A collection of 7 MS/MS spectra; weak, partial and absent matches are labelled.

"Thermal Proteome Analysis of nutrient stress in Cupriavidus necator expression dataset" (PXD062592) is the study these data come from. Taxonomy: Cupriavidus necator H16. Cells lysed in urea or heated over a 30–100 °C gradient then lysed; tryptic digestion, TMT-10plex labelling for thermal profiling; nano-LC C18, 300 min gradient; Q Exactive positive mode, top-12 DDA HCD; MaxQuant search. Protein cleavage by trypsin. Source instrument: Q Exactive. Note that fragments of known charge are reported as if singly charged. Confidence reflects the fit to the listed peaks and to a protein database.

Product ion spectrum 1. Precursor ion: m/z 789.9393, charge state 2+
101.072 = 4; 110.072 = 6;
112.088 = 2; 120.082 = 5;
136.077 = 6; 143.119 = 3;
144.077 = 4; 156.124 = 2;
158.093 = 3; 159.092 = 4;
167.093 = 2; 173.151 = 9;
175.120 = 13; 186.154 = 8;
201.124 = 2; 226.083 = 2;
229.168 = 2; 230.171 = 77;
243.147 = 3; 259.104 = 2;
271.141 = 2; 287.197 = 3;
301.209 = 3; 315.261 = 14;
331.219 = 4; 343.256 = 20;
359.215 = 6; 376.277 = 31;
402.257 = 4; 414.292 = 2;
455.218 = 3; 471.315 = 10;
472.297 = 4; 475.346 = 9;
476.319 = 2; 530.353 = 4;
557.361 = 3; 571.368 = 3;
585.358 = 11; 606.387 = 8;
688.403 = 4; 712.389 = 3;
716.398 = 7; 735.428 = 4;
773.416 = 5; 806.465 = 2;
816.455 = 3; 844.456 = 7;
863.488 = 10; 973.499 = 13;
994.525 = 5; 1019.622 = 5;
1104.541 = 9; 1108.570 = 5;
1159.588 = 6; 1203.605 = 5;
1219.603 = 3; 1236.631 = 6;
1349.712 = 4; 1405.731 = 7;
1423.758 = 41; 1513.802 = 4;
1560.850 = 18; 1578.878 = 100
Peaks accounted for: 376.277 [y1]; 475.346 [y2]; 606.387 [y3]; 735.428 [y4]; 806.465 [y5]; 863.488 [y6]; 994.525 [y7]; 1108.570 [y8]; 1236.631 [y9]; 343.256 [b1]; 471.315 [b2]; 585.358 [b3]; 716.398 [b4]; 773.416 [b5]; 844.456 [b6]; 973.499 [b7]; 1104.541 [b8]; 1203.605 [b9]; 1219.603 [y9-NH3]; 315.261 [a1]; 557.361 [a3]; 688.403 [a4]; 1578.878 [precursor]; 101.072 [immonium Q]; 230.171 [cleaved tag]
Ranking:
* [TMT6plex]-LQNMGAQ[Deamidated]MVK[TMT6plex] [0.99]
Calculated mass: 1577.8675 Da; Explained intensity: 64%

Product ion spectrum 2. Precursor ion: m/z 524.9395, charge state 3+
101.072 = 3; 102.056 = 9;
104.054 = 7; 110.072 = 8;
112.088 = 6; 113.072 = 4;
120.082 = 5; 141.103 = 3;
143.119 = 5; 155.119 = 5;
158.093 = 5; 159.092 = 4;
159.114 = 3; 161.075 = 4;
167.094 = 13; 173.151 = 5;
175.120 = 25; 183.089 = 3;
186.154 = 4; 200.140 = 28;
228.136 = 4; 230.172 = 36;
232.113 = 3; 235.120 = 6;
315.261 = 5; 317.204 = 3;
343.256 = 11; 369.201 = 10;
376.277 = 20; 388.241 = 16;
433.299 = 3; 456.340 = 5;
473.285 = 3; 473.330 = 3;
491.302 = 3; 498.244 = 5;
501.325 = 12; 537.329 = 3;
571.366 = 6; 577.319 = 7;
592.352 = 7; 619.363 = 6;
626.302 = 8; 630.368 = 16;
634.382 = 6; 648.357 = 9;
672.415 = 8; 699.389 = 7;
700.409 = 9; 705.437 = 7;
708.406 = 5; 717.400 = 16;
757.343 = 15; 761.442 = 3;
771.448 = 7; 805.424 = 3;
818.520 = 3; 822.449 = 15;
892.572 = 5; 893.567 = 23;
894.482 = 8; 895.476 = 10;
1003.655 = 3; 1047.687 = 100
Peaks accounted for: 175.120 [y1]; 369.201 [y2]; 498.244 [y3]; 626.302 [y4]; 757.343 [y5]; 317.204 [b1]; 388.241 [b2]; 501.325 [b3]; 630.368 [b4]; 717.400 [b5]; 158.093 [y1-NH3]; 699.389 [b5-H2O]; 473.330 [a3]; 101.072 [immonium Q]; 102.056 [immonium E]; 104.054 [immonium M]; 110.072 [immonium H]; 112.088 [immonium R-NH3]; 230.172 [cleaved tag]
Ranking:
* [TMT6plex]-SAIESVMQEH[Carbamidomethyl]R [0.90]
Calculated mass: 1571.7929 Da; Explained intensity: 35%

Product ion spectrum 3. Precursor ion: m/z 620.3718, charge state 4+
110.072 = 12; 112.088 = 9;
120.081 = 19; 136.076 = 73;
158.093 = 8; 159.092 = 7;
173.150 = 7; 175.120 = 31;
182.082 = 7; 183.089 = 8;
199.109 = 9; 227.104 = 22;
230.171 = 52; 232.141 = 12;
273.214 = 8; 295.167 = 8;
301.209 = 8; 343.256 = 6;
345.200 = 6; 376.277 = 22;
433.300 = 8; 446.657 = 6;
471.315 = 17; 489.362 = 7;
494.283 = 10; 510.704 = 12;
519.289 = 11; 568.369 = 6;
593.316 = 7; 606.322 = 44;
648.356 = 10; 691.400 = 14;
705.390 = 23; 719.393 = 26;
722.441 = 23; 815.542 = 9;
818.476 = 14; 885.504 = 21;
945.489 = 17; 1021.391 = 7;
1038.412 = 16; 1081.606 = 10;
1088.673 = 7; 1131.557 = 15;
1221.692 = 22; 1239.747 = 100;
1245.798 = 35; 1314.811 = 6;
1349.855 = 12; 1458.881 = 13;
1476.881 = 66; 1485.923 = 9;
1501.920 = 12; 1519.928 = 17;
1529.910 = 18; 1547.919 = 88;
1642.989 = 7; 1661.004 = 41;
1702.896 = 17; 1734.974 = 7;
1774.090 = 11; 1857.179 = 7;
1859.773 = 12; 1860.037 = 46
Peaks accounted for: 175.120 [y1]; 519.289 [y5]; 606.322 [y6]; 705.390 [y7]; 818.476 [y8]; 1476.881 [b6]; 1547.919 [b7]; 1661.004 [b8]; 1774.090 [b9]; 158.093 [y1-NH3]; 1458.881 [b6-H2O]; 1529.910 [b7-H2O]; 1642.989 [b8-H2O]; 1519.928 [a7]; 1239.747 [precursor++]; 112.088 [immonium R-NH3]; 159.092 [immonium W]; 230.171 [cleaved tag]
Ranking:
* [TMT6plex]-K[TMT6plex]K[TMT6plex]W[Oxidation]DSQAILVSGTVSR [0.25]

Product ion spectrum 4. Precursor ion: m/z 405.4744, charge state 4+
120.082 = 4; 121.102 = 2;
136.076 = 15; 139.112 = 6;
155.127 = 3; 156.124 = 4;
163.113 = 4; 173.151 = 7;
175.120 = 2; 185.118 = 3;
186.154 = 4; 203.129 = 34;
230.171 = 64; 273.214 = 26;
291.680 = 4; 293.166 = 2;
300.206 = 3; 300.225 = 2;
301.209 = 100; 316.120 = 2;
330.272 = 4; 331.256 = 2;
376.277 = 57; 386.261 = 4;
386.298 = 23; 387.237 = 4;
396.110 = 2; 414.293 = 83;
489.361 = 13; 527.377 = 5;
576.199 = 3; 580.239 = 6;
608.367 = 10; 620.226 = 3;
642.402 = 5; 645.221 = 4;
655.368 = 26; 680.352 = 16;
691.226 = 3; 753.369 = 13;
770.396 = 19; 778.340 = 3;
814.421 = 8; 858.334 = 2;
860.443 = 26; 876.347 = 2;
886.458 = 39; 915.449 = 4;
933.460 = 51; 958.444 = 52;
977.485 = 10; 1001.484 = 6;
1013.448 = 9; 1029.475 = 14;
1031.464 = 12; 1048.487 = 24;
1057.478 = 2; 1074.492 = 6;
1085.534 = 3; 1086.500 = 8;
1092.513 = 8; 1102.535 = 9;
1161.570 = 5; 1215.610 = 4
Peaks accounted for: 376.277 [y1]; 489.361 [y2]; 814.421 [y5]; 977.485 [y6]; 1092.513 [y7]; 301.209 [b1]; 414.293 [b2]; 527.377 [b3]; 642.402 [b4]; 958.444 [b6]; 1029.475 [b7]; 1074.492 [y7-H2O]; 273.214 [a1]; 386.298 [a2]; 1001.484 [a7]; 136.076 [immonium Y]; 230.171 [cleaved tag]
Ranking:
* [TMT6plex]-ALIDYDATLK[TMT6plex] plus a calcium ion in place of two protons (+37.947 Da), site not determined [0.90]

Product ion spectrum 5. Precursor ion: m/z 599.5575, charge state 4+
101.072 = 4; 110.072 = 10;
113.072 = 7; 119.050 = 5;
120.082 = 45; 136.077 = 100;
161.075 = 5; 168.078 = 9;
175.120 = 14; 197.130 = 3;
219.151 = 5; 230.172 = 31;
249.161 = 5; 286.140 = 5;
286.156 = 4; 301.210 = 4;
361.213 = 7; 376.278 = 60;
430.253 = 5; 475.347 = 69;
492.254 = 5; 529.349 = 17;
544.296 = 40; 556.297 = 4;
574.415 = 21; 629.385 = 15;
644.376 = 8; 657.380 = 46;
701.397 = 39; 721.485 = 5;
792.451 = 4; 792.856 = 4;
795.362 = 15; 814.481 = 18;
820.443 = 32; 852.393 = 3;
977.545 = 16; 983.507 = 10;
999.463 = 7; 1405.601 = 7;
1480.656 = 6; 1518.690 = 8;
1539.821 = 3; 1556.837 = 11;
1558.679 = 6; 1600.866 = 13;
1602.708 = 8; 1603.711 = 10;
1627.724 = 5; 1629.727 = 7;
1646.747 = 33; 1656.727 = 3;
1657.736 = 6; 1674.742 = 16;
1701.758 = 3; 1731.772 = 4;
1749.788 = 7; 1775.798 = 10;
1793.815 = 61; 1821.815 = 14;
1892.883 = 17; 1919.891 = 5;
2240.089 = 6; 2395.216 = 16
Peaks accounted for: no ion series assigned
Ranking: unknown

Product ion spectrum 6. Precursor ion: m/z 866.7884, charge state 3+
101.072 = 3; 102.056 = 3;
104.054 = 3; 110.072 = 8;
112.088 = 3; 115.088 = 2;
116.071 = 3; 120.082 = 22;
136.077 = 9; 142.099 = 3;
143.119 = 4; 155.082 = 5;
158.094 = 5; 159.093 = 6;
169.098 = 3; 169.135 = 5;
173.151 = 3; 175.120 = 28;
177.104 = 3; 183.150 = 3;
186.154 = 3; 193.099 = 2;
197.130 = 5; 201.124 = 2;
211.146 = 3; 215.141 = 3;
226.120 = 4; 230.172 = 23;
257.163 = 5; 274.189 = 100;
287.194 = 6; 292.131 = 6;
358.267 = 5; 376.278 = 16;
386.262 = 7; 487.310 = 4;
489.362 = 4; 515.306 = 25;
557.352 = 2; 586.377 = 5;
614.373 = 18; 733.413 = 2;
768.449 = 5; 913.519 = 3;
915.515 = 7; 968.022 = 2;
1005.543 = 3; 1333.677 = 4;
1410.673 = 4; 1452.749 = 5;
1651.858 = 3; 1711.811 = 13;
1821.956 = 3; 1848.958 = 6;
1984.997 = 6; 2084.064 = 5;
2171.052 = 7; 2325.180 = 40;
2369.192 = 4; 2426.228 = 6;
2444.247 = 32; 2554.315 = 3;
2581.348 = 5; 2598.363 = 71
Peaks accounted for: no ion series assigned
Ranking: unknown

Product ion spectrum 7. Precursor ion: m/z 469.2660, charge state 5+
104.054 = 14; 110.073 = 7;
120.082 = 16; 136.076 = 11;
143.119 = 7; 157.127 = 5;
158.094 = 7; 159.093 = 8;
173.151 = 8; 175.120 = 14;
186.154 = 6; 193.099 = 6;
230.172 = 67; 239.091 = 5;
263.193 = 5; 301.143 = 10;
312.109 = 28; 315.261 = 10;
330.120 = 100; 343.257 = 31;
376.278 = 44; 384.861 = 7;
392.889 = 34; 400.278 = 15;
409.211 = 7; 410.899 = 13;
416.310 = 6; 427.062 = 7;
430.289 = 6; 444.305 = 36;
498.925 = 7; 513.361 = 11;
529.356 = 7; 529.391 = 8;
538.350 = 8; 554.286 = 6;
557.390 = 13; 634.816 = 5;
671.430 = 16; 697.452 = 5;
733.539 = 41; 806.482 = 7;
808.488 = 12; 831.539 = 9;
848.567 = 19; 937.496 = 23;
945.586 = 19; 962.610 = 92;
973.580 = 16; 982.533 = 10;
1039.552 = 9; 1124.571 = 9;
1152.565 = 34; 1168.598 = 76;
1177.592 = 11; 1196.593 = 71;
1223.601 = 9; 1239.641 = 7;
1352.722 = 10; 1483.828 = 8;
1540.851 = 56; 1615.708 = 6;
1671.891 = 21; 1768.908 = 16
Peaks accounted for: 376.278 [y1]; 733.539 [y2]; 848.567 [y3]; 962.610 [y4]; 538.350 [y5++]; 1483.828 [y9]; 1540.851 [y10]; 1671.891 [y11]; 343.257 [b1]; 444.305 [b2]; 557.390 [b3]; 671.430 [b4]; 1196.593 [b9]; 831.539 [y3-NH3]; 945.586 [y4-NH3]; 1352.722 [y8-H2O]; 1768.908 [y12-NH3]; 315.261 [a1]; 416.310 [a2]; 529.391 [a3]; 1168.598 [a9]; 104.054 [immonium M]; 230.172 [cleaved tag]
Ranking:
* [TMT6plex]-ITLNMGLGEAINDK[TMT6plex]K[TMT6plex], carrying a calcium ion in place of two protons (+37.947 Da) at an undetermined site [0.90]